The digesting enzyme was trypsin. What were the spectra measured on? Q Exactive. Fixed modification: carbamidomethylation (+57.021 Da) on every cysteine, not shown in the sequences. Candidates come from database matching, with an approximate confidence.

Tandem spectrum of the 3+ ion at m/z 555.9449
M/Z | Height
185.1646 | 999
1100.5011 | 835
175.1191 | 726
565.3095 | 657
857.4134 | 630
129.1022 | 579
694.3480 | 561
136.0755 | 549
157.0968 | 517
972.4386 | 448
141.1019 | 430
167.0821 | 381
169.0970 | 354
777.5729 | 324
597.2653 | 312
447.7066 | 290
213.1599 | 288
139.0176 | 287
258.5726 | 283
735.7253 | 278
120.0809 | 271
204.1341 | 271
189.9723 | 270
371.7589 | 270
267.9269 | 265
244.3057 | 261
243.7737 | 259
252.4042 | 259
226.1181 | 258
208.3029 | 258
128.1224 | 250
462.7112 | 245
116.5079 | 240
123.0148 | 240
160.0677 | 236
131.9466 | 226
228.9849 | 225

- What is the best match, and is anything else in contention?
  IVPAGQGADYEDFKR (0.99)

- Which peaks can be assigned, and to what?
  175.1191 = y1+; 565.3095 = y4+; 694.3480 = y5+; 857.4134 = y6+; 972.4386 = y7+; 1100.5011 = y9+; 213.1599 = b2+; 185.1646 = a2+; 141.1019 = int(PA-CO); 169.0970 = int(PA); 226.1181 = int(PAG); 120.0809 = Imm-F; 136.0755 = Imm-Y

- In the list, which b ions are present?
  b2.

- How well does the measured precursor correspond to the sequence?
  Calculated m/z 555.9459 implies an error of -1.8 ppm.